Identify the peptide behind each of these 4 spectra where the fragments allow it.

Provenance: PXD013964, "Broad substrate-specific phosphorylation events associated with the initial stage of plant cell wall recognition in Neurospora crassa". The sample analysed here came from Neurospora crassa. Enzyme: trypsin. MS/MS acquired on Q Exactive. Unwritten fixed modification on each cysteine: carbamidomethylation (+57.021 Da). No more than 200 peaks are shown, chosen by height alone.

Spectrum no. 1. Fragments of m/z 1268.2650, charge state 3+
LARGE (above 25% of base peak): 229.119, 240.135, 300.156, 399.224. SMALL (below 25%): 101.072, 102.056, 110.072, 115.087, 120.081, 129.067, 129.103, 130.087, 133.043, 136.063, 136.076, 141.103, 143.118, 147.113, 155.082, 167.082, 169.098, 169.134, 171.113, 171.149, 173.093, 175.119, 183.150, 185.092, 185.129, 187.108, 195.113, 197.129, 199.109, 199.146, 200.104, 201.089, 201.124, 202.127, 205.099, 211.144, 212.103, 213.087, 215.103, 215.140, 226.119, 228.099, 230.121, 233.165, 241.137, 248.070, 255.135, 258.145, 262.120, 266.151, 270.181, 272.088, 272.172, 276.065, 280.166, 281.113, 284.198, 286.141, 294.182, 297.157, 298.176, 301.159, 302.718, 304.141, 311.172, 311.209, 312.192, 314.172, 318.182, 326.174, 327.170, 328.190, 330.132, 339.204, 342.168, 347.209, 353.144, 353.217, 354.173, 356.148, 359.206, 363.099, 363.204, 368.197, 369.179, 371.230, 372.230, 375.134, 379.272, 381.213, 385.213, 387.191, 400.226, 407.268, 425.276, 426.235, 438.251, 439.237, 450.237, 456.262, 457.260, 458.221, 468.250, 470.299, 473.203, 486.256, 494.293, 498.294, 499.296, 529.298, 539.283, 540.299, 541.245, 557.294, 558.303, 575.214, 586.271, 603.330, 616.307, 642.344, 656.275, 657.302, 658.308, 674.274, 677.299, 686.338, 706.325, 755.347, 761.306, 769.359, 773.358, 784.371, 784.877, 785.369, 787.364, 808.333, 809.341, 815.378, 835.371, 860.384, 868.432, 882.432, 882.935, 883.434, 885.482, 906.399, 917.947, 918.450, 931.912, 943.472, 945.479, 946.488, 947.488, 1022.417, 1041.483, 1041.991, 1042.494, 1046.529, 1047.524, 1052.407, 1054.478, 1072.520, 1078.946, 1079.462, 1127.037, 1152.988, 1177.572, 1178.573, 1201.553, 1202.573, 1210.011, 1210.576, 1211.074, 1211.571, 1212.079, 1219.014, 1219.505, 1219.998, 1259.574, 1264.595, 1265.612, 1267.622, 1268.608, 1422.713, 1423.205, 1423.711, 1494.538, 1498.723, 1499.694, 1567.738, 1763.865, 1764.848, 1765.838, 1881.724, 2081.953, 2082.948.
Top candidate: DLAVVDCSPLTLPAAVSCAPVS(+79.97)PHSMTPSSAFPSPR via the M+1 peak
Chance of being right: 99%
Fragment annotation: 175.119 y1, 272.172 y2, 359.206 y3, 456.262 y4, 603.330 y5, 945.479 y9, 1046.529 y10, 1177.572 y11, 1264.595 y12, 1498.723 y14, 1259.574 y24++, 229.119 b2, 300.156 b3, 399.224 b4, 498.294 b5, 773.358 b7, 860.384 b8, 438.251 y4-H2O, 439.237 y4-NH3, 1567.738 y15-H3PO4, 784.371 y15-H3PO4++, 1763.865 y17-H3PO4, 882.432 y17-H3PO4++, 917.947 y18-H3PO4++, 2081.953 y20-H3PO4, 1041.483 y20-H3PO4++, 1210.576 y24-H3PO4++, 1422.713 y28-H3PO4++, 381.213 b4-H2O, 755.347 b7-H2O, 201.124 a2, 371.230 a4, 470.299 a5, 141.103 int. PA-CO, 143.118 int. AV-CO, 167.082 int. SP-H2O, 169.098 int. PA, 169.134 int. PV-CO, 171.113 int. AV, 171.149 int. VV-CO, 183.150 int. PL-CO, 185.092 int. SP, 185.129 int. LA, 187.108 int. VS, 197.129 int. PV, 199.109 int. TP, 199.146 int. VV, 211.144 int. PL, 215.103 int. VD, 215.140 int. LT, 240.135 int. PAA, 248.070 int. CS, 258.145 int. AVS, 270.181 int. AVV, 276.065 int. DC, 280.166 int. SPL-H2O, 284.198 int. LAV, 286.141 int. TPS, 294.182 int. PLT-H2O, 298.176 int. SPL, 312.192 int. PLT, 314.172 int. VVD, 339.204 int. PAAV, 353.217 int. LPAA, 363.099 int. DCS, 375.134 int. VDC, 425.276 int. PLTL, 426.235 int. PAAVS, 586.271 int. PAAVSC, 110.072 H immonium, 120.081 F immonium, 133.043 C(cam) immonium, 202.127 a2 isotope, 230.121 b2 isotope, 241.137 int. PAA isotope, 301.159 b3 isotope, 372.230 a4 isotope, 400.226 b4 isotope, 499.296 b5 isotope, 784.877 y15-H3PO4++ isotope, 882.935 y17-H3PO4++ isotope, 883.434 y17-H3PO4++ 2nd isotope, 918.450 y18-H3PO4++ isotope, 946.488 y9 isotope, 947.488 y9 2nd isotope, 1041.991 y20-H3PO4++ isotope, 1042.494 y20-H3PO4++ 2nd isotope, 1047.524 y10 isotope, 1178.573 y11 isotope, 1211.074 y24-H3PO4++ isotope, 1211.571 y24-H3PO4++ 2nd isotope, 1212.079 y24-H3PO4++ 3rd isotope, 1423.205 y28-H3PO4++ isotope, 1423.711 y28-H3PO4++ 2nd isotope, 2082.948 y20-H3PO4 isotope

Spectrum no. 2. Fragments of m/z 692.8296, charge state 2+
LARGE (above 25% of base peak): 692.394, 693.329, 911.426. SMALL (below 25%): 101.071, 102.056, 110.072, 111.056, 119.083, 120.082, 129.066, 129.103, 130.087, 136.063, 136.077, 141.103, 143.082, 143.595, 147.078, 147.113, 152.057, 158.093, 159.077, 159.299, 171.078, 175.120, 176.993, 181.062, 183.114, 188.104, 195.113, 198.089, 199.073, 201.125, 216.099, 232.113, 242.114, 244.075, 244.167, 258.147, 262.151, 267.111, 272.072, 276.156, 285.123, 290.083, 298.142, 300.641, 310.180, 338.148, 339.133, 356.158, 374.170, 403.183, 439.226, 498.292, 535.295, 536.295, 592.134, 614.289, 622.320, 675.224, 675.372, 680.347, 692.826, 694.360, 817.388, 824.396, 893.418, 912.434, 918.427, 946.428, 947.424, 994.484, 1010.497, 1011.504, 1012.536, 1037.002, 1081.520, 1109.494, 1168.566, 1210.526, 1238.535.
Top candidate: NTSAVSMASTATSR via the M+1 peak
Chance of being right: 99%
Fragment annotation: 175.120 y1, 262.151 y2, 622.320 y6, 824.396 y8, 911.426 y9, 1010.497 y10, 1081.520 y11, 1168.566 y12, 216.099 b2, 374.170 b4, 158.093 y1-NH3, 893.418 y9-H2O, 198.089 b2-H2O, 199.073 b2-NH3, 285.123 b3-H2O, 356.158 b4-H2O, 188.104 a2, 258.147 int. SAV, 912.434 y9 isotope, 1011.504 y10 isotope

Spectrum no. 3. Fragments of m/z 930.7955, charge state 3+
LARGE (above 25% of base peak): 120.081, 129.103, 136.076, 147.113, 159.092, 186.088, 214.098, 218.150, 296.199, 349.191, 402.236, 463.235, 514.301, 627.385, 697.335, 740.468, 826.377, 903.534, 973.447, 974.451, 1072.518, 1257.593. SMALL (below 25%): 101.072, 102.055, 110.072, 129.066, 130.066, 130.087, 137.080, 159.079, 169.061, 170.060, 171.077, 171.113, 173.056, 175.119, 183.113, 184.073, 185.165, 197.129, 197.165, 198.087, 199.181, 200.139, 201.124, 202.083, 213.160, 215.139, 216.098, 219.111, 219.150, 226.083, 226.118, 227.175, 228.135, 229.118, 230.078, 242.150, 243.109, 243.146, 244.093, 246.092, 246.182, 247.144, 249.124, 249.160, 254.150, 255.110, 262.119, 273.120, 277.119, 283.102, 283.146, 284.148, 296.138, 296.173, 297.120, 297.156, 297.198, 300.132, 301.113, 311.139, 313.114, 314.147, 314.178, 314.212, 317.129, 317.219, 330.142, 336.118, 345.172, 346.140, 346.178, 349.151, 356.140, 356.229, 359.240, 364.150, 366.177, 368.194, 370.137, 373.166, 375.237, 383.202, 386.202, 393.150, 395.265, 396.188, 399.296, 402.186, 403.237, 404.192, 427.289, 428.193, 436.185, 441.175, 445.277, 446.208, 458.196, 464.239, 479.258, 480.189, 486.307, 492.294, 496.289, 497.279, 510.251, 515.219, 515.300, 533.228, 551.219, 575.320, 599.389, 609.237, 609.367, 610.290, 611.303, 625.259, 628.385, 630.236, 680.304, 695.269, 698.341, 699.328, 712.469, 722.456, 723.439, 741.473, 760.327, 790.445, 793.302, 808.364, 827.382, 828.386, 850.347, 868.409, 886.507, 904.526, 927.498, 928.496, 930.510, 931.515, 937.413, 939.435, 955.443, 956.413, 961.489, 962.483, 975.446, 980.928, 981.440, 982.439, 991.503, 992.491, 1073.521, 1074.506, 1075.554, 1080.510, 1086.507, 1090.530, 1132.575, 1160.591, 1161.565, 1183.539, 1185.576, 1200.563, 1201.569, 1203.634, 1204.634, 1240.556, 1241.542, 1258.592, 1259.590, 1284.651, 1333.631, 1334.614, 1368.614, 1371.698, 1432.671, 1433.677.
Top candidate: KNASIILYGDGASNQGQVFESFNMAK via the M+1 peak
Chance of being right: 90%
Fragment annotation: 147.113 y1, 218.150 y2, 349.191 y3, 463.235 y4, 697.335 y6, 826.377 y7, 973.447 y8, 1072.518 y9, 1200.563 y10, 1257.593 y11, 243.146 b2, 314.178 b3, 514.301 b5, 627.385 b6, 740.468 b7, 903.534 b8, 1203.634 b12, 1090.530 b21++, 129.103 y1-H2O, 130.087 y1-NH3, 200.139 y2-H2O, 201.124 y2-NH3, 446.208 y4-NH3, 680.304 y6-NH3, 808.364 y7-H2O, 955.443 y8-H2O, 956.413 y8-NH3, 1183.539 y10-NH3, 1240.556 y11-NH3, 1368.614 y12-NH3, 226.118 b2-NH3, 296.173 b3-H2O, 297.156 b3-NH3, 383.202 b4-H2O, 496.289 b5-H2O, 497.279 b5-NH3, 609.367 b6-H2O, 722.456 b7-H2O, 723.439 b7-NH3, 886.507 b8-NH3, 486.307 a5, 599.389 a6, 712.469 a7, 129.066 int. GA, 173.056 int. GD, 184.073 int. SN-H2O, 186.088 int. NA, 198.087 int. GAS-H2O, 199.181 int. II-CO, 202.083 int. SN, 216.098 int. GAS, 219.150 int. VF-CO, 227.175 int. II, 228.135 int. QV, 230.078 int. GDG, 243.109 int. NQ, 244.093 int. DGA, 246.092 int. NM, 247.144 int. VF, 249.124 int. FE-CO, 255.110 int. NAS-H2O, 262.119 int. FN, 273.120 int. NAS, 277.119 int. FE, 300.132 int. NQG, 301.113 int. GDGA, 314.147 int. QGQ, 317.129 int. NMA, 330.142 int. SNQ, 336.118 int. YGD, 346.140 int. FES-H2O, 349.151 int. SFN, 364.150 int. FES, 386.202 int. NASI, 427.289 int. SIIL, 428.193 int. NQGQ, 480.189 int. SFNM, 101.072 Q immonium, 102.055 E immonium, 120.081 F immonium, 136.076 Y immonium, 137.080 Y immonium isotope, 464.239 y4 isotope, 515.300 b5 isotope, 628.385 b6 isotope, 698.341 y6 isotope, 741.473 b7 isotope, 827.382 y7 isotope, 828.386 y7 2nd isotope, 974.451 y8 isotope, 975.446 y8 2nd isotope, 1073.521 y9 isotope, 1201.569 y10 isotope, 1204.634 b12 isotope, 1258.592 y11 isotope, 1259.590 y11 2nd isotope

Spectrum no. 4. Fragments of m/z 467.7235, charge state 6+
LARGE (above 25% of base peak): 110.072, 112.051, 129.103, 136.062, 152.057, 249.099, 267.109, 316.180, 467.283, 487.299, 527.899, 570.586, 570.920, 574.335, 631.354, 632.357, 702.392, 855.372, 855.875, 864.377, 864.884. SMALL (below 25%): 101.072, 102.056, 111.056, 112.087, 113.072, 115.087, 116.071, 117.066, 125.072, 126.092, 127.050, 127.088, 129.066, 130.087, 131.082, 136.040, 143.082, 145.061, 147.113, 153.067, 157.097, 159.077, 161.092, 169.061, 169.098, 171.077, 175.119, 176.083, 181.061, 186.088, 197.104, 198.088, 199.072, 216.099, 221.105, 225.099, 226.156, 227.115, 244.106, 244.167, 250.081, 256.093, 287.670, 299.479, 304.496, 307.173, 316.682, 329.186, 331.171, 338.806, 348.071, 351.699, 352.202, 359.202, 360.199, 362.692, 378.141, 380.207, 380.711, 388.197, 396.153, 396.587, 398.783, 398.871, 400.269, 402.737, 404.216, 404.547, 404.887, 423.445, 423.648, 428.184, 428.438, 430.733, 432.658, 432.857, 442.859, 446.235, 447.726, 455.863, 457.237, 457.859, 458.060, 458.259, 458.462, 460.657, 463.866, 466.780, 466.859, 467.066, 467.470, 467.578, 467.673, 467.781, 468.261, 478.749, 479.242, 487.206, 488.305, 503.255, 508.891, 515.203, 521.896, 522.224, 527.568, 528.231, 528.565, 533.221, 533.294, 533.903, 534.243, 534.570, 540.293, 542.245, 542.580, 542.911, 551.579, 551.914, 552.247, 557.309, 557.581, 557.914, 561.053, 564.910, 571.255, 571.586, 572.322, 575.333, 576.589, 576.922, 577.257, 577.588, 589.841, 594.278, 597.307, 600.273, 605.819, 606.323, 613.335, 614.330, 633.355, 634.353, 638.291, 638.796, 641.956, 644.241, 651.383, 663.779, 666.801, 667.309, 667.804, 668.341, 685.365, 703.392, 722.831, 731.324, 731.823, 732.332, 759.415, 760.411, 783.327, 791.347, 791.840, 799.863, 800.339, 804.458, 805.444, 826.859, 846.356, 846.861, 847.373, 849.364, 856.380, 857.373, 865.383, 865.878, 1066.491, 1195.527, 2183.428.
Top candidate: EHEHESSSHQRPTGAGVNTGAGSSRPK via the M+1 peak
Chance of being right: 80%
Alternative assignments: EHEHESSSHQRPTGAGVN(+0.98)TGAGSSRPK 10%
Fragment annotation (first sequence): 147.113 y1, 244.167 y2, 400.269 y3, 487.299 y4, 574.335 y5, 287.670 y5++, 631.354 y6, 316.180 y6++, 702.392 y7, 351.699 y7++, 759.415 y8, 380.207 y8++, 430.733 y9++, 267.109 b2, 396.153 b3, 533.903 b14+++, 557.581 b15+++, 864.377 b16++, 576.589 b16+++, 129.103 y1-H2O, 130.087 y1-NH3, 226.156 y2-H2O, 557.309 y5-NH3, 614.330 y6-NH3, 307.173 y6-H2O++, 685.365 y7-NH3, 478.749 y10-H2O++, 479.242 y10-NH3++, 249.099 b2-H2O, 378.141 b3-H2O, 515.203 b4-H2O, 644.241 b5-H2O, 663.779 b11-H2O++, 791.347 b14-H2O++, 826.859 b15-H2O++, 855.372 b16-H2O++, 102.056 a1, 117.066 int. GS-CO, 127.050 int. GS-H2O, 129.066 int. GA, 131.082 int. TG-CO, 145.061 int. GS, 157.097 int. GV, 159.077 int. TG, 186.088 int. GAG, 197.104 int. SH-CO, 198.088 int. NT-H2O, 216.099 int. NT, 225.099 int. SH, 331.171 int. SSR, 388.197 int. GSSR, 101.072 Q immonium, 110.072 H immonium, 112.087 R-NH3 immonium, 316.682 y6++ isotope, 352.202 y7++ isotope, 380.711 y8++ isotope, 488.305 y4 isotope, 557.914 b15+++ isotope, 575.333 y5 isotope, 576.922 b16+++ isotope, 577.257 b16+++ 2nd isotope, 577.588 b16+++ 3rd isotope, 632.357 y6 isotope, 633.355 y6 2nd isotope, 703.392 y7 isotope, 855.875 b16-H2O++ isotope, 856.380 b16-H2O++ 2nd isotope, 864.884 b16++ isotope, 865.383 b16++ 2nd isotope, 865.878 b16++ 3rd isotope